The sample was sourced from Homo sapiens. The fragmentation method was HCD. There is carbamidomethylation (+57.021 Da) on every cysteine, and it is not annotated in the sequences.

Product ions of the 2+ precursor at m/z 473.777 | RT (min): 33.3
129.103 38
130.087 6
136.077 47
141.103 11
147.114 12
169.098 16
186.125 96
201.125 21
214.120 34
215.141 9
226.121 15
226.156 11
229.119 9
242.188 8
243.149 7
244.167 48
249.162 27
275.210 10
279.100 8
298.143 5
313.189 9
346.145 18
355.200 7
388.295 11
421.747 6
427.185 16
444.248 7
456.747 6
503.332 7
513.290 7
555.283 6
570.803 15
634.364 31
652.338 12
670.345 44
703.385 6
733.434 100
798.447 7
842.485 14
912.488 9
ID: NVVMDLKK (0.98)
Chemical formula: C41H75N11O12S
Calculated mass: 945.5317 Da
Share of listed intensity explained: 47%
Backbone bonds with an ion: 5 of 7
From protein: Chromodomain-helicase-DNA-binding protein 4 (CHD4, Q14839)
Position in protein: 1010-1017
Protein's organism: Homo sapiens
Order taken from the database: N1-V2, M4-D5
Labelled peaks:
| m/z | ion |
|---|---|
| 129.10 | y1-H2O+ |
| 130.09 | y1-NH3+ |
| 147.11 | y1+ |
| 186.13 | a2+ |
| 214.12 | b2+ |
| 275.21 | y2+ |
| 313.19 | b3+ |
| 346.15 | internal-VMD |
| 388.30 | y3+ |
| 634.36 | y5+ |
| 733.43 | y6+ |